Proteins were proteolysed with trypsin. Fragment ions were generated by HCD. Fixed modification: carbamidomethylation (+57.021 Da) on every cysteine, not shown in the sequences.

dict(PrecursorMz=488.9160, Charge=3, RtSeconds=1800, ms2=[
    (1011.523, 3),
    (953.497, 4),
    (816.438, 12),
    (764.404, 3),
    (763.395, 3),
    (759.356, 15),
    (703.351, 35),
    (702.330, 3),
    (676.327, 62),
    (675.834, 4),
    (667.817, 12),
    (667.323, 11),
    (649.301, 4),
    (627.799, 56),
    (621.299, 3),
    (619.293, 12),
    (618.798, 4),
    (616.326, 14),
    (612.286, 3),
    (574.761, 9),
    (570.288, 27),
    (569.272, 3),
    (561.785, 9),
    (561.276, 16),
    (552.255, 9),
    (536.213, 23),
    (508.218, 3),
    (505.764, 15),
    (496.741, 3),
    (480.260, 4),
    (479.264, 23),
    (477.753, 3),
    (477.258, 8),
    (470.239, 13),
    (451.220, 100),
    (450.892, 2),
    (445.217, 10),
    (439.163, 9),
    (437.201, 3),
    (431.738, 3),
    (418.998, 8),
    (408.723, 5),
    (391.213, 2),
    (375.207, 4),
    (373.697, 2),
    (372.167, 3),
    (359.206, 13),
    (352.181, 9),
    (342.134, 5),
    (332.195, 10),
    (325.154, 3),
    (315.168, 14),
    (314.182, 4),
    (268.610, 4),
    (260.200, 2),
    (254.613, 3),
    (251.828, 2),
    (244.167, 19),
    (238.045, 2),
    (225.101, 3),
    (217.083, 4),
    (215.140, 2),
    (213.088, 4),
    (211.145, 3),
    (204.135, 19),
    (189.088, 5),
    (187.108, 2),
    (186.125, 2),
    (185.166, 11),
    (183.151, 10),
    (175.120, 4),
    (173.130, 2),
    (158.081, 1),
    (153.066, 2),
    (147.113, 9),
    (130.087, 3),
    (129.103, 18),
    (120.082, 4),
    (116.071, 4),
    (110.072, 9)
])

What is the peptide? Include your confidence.
1) IPN[Deamidated]EGHISHFQGK, 99%

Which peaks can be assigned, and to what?
110.072 is Imm-H; 120.082 is Imm-F; 129.103 is y1-18; 130.087 is y1-17; 147.113 is y1; 183.151 is a2; 186.125 is y2-18; 187.108 is y2-17; 204.135 is y2; 211.145 is b2; 213.088 is internal PN[Deamidated]; 225.101 is internal SH; 314.182 is y3-18; 315.168 is y3-17; 325.154 is b6^2; 332.195 is y3; 342.134 is internal PN[Deamidated]E; 352.181 is y6^2; 372.167 is internal SHF; 408.723 is y7^2; 437.201 is b4-18; 439.163 is internal N[Deamidated]EGH; 451.220 is y12^3; 477.258 is y8^2; 479.264 is y4; 505.764 is y9^2; 536.213 is internal PN[Deamidated]EGH; 561.276 is y10-18^2; 570.288 is y10^2; 616.326 is y5; 618.798 is y11-18^2; 619.293 is y11-17^2; 621.299 is a6; 627.799 is y11^2; 649.301 is b6; 667.323 is y12-18^2; 667.817 is y12-17^2; 676.327 is y12^2; 703.351 is y6; 816.438 is y7; 953.497 is y8